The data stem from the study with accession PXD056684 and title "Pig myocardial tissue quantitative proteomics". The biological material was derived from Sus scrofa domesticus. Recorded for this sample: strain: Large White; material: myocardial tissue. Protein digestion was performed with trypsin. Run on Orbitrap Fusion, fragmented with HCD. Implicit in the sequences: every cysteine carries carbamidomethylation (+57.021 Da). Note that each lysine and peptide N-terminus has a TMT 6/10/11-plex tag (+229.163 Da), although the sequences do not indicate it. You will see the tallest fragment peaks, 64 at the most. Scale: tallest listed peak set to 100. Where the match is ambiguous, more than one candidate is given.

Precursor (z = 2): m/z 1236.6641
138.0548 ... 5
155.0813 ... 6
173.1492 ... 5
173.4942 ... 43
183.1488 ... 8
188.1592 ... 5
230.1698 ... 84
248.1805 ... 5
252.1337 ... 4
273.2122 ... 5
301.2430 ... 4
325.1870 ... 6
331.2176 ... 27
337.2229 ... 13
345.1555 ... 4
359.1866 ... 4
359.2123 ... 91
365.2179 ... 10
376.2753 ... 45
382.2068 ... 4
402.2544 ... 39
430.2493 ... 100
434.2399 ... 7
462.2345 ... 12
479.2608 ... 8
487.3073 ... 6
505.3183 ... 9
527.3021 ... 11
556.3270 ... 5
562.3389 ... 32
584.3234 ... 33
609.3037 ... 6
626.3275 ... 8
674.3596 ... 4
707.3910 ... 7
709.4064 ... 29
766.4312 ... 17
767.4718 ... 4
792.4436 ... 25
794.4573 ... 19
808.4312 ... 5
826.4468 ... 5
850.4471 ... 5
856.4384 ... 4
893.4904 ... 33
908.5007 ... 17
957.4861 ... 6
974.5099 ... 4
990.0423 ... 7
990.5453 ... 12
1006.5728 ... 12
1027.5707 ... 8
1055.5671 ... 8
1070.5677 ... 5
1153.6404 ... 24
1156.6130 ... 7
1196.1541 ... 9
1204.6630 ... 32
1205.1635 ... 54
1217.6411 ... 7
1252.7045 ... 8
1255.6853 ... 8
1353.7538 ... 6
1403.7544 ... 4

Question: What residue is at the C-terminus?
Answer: Lysine (K).

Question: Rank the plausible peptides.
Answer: EAPGPINFTVFLTM[Oxidation]FGEK
Est. probability: 0.99

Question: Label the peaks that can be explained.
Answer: {"b2": 430.2493, "b1": 359.2123, "whole tag": 230.1698, "precursor-CH4SO++ isotope": 1205.1635, "y1": 376.2753, "a2": 402.2544, "b4": 584.3234, "y6-CH4SO": 893.4904, "y3": 562.3389, "precursor-CH4SO++": 1204.6630, "y4": 709.4064, "a1": 331.2176, "y5-CH4SO": 792.4436, "y8-CH4SO": 1153.6404, "b6": 794.4573, "b7": 908.5007, "internal NFTV": 462.2345, "y7-CH4SO": 1006.5728, "b3": 527.3021, "internal PGPI": 365.2179, "y2": 505.3183, "b8": 1055.5671, "a8": 1027.5707, "y9-CH4SO": 1252.7045, "internal PGPIN": 479.2608, "b10": 1255.6853, "internal PGPINF": 626.3275, "b9": 1156.6130, "y8": 1217.6411, "y10-CH4SO": 1353.7538, "y2-H2O": 487.3073, "y6": 957.4861, "internal PG": 155.0813, "internal PIN": 325.1870, "y7": 1070.5677, "a4": 556.3270, "y5": 856.4384, "internal PGP": 252.1337, "internal GPIN": 382.2068}

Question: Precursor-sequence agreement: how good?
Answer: A theoretical m/z of 1236.6661 puts the error at -1.6 ppm.